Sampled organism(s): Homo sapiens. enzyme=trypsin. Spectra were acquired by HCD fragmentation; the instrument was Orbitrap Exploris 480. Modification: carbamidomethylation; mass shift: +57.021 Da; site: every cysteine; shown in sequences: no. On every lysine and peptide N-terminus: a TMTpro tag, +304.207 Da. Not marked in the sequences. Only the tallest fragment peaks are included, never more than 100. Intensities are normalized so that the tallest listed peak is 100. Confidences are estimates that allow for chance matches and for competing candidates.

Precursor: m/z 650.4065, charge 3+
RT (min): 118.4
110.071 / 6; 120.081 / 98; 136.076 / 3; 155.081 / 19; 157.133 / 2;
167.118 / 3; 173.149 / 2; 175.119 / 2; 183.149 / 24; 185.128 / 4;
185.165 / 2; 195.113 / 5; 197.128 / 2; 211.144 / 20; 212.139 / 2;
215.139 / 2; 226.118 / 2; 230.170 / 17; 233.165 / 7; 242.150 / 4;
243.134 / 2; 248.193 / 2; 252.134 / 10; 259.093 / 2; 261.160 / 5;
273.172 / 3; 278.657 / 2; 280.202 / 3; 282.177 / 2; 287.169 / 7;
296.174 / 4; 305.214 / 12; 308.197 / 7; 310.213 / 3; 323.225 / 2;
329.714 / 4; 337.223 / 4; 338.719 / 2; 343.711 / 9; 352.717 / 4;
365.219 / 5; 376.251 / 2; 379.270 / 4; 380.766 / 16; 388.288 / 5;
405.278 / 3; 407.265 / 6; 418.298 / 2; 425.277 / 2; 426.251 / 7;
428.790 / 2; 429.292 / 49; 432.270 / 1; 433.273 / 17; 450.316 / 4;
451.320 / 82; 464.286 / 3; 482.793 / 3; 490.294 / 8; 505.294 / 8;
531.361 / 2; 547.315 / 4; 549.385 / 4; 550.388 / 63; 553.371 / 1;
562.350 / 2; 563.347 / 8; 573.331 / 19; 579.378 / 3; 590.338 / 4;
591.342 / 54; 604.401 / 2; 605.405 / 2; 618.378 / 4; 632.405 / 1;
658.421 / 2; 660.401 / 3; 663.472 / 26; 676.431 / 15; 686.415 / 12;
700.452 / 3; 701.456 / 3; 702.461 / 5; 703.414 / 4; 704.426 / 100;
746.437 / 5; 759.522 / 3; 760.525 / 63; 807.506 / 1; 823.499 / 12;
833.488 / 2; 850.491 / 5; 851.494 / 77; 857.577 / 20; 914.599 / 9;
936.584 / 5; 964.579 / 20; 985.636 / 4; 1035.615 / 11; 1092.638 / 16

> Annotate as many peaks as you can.
y1 +K at 451.320, y2 +V at 550.388, y3 +L at 663.472, y4 +P at 760.525, y4++ at 380.766, y5 +P at 857.577, y5++ at 429.292, y6 +G at 914.599, y7 +A at 985.636, b1 +Q at 433.273, b2 +G at 490.294, b3 +T at 591.342, b4 +I at 704.426, b5 +F at 851.494, b6 +L at 964.579, b7 +A at 1035.615, b8 +G at 1092.638, b3-H2O at 573.331, b4-H2O at 686.415, b5-H2O at 833.488, a1 at 405.278, a3 at 563.347, a4 at 676.431, a5 at 823.499, a6 at 936.584, internal-GP at 155.081, internal-LA-CO at 157.133, internal-PP-CO at 167.118, internal-PL-CO at 183.149, internal-LA at 185.128, internal-PP at 195.113, internal-TI-H2O at 197.128, internal-PL at 211.144, internal-TI at 215.139, internal-AGP at 226.118, internal-IF-CO at 233.165, internal-LAG at 242.150, internal-GPP at 252.134, internal-IF at 261.160, internal-PPL at 308.197, internal-PLV at 310.213, internal-GPPL at 365.219, internal-PPLV at 407.265, immonium F at 120.081, intact tag at 305.214

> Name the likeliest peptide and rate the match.
QGTIFLAGPPLVK (0.99)